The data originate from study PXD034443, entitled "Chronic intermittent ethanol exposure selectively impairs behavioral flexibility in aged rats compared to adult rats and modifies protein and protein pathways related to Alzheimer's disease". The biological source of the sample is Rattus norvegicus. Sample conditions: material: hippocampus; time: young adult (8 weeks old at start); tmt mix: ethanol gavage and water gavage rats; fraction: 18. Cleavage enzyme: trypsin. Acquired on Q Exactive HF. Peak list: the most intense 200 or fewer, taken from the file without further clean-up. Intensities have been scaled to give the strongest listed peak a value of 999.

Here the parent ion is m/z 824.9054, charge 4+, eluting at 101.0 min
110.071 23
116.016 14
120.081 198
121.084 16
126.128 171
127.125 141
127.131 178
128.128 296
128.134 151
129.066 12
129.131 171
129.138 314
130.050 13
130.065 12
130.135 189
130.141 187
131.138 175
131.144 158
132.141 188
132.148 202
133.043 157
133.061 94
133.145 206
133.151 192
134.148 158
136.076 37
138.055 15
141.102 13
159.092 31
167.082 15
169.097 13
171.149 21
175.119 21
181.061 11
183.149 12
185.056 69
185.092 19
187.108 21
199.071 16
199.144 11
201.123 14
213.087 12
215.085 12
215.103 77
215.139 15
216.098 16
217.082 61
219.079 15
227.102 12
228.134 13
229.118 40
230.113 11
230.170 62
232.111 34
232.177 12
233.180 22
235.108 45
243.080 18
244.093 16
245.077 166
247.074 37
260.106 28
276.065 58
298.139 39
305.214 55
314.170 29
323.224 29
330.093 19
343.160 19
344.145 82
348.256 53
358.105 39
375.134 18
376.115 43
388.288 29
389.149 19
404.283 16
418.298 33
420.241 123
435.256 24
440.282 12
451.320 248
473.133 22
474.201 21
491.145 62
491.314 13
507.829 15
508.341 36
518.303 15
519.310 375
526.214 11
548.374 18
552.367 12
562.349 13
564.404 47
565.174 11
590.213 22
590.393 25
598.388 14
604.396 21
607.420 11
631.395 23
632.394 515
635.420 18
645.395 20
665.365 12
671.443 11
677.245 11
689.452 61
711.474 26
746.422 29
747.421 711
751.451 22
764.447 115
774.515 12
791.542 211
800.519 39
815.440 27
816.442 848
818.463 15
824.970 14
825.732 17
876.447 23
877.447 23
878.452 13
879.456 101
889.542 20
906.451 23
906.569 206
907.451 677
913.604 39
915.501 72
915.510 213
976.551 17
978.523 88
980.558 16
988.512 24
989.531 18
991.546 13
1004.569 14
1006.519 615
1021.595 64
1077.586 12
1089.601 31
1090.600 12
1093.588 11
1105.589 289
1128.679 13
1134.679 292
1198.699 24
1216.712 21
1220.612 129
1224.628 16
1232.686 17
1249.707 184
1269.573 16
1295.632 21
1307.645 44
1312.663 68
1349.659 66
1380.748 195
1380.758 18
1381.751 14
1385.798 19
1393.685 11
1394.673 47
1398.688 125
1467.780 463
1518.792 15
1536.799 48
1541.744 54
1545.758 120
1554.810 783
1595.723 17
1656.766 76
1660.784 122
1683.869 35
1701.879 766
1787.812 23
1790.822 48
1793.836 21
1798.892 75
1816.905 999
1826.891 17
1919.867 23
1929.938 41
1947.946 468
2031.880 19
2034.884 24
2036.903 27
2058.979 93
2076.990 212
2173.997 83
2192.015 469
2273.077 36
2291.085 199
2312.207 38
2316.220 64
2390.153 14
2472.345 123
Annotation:
120.081 imm(F)
121.084 imm(F) 13C
126.128 reporter ion
127.125 reporter ion
127.131 reporter ion
128.128 reporter ion
128.134 reporter ion
129.131 reporter ion
129.138 reporter ion
130.135 reporter ion
130.141 reporter ion
131.138 reporter ion
131.144 reporter ion
132.141 reporter ion
132.148 reporter ion
133.043 imm(C(cam))
133.145 reporter ion
133.151 reporter ion
134.148 reporter ion
171.149 internal-VV-CO
187.108 internal-VD-CO
199.144 internal-VV
201.123 internal-LD-CO
215.103 internal-VD
217.082 internal-DE-CO
219.079 internal-SM
229.118 internal-LD
232.111 internal-C[Carbamidomethyl]V-CO
235.108 internal-FS
245.077 internal-DE
247.074 internal-MD
260.106 internal-C[Carbamidomethyl]V
276.065 internal-DC[Carbamidomethyl]
305.214 whole tag
314.170 internal-VVD
344.145 internal-VDE
358.105 internal-DEM-H2O
375.134 internal-DC[Carbamidomethyl]V
376.115 internal-DEM
389.149 internal-LDC[Carbamidomethyl]
420.241 b1
451.320 y1
474.201 internal-DC[Carbamidomethyl]VV
491.145 internal-DEMD
491.314 a2
519.310 b2
590.393 y2-NH3
604.396 a3
607.420 y2
632.394 b3
747.421 b4
774.515 y4-NH3
791.542 y4
879.456 a5
889.542 y5-NH3
906.569 y5
907.451 b5
978.523 a6
988.512 b6-H2O
1004.569 y6-NH3
1006.519 b6
1021.595 y6
1105.589 b7
1134.679 y7
1220.612 b8
1232.686 y8-NH3
1249.707 y8
1349.659 b9
1380.748 y9
1381.751 y9 13C
1467.780 y10
1536.799 y11-H2O
1554.810 y11
1595.723 b11
1683.869 y12-H2O
1701.879 y12
1798.892 y13-H2O
1816.905 y13
1929.938 y14-H2O
1947.946 y14
2058.979 y15-H2O
2076.990 y15
2173.997 y16-H2O
2192.015 y16
2273.077 y17-H2O
2291.085 y17
2390.153 y18
Proposed peptides:
#1 [TMTpro]-DVLDC[Carbamidomethyl]VVDEMDFSSMDLDDALRK[TMTpro] | 99%
PTMs: a TMTpro tag on the N-terminus, carbamidomethylation on C5 and a TMTpro tag on K23 | Molecular formula: C127[13C]14H228N30[15N]4O49S3 | Monoisotopic mass: 3295.5908 Da | Precursor error: +0.5 ppm | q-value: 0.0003 | Neutral mass: 3295.592 Da | Order taken from the database: A20-L21